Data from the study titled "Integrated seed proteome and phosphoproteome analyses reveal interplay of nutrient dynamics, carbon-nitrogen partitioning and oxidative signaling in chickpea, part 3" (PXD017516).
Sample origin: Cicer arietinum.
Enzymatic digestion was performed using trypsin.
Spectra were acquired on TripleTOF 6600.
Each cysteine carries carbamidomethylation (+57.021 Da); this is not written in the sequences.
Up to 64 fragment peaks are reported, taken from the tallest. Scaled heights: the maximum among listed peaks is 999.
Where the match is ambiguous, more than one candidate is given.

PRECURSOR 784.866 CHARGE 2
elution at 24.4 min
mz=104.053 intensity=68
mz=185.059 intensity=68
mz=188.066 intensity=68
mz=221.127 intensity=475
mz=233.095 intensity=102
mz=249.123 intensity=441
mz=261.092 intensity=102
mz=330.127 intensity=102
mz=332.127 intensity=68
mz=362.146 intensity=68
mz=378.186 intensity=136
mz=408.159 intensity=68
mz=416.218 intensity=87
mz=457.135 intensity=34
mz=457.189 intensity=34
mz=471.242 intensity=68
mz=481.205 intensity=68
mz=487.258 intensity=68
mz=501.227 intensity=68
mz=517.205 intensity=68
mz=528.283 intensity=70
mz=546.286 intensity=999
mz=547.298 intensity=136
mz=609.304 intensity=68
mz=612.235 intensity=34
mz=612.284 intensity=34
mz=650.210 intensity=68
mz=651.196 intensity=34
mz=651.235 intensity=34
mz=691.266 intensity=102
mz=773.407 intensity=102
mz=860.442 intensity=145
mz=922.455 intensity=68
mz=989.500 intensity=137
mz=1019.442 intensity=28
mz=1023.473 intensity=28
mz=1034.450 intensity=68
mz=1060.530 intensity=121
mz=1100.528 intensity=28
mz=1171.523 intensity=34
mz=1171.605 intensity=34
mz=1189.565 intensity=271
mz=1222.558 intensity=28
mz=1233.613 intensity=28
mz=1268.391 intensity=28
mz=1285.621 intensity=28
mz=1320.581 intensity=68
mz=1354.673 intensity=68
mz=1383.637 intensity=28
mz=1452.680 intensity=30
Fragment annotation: 546.286 [y6+], 773.407 [y8+ +NL], 860.442 [y9+ +S], 989.500 [y10+ +E], 1060.530 [y11+ +A], 1189.565 [y12+ +E], 249.123 [b2+ +TF], 528.283 [y6-H2O+], 362.146 [b3-H2O+], 691.266 [b6-H2O+], 221.127 [a2+], 233.095 [int ME-CO], 261.092 [int ME], 330.127 [int EAE], 332.127 [int MEA], 408.159 [int FME], 104.053 [immonium M]
Peptide: TFMEAESNLPAGSSK
Probability correct: 0.99
Molecular formula: C66H105N17O25S
Explained intensity: 66%
Backbone bonds with an ion: 7 of 14
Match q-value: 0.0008
Protein match: Acyl-coenzyme A oxidase (LOC101493871, A0A1S2YJ21)
Protein's organism: Cicer arietinum
Precursor neutral mass: 1567.717 Da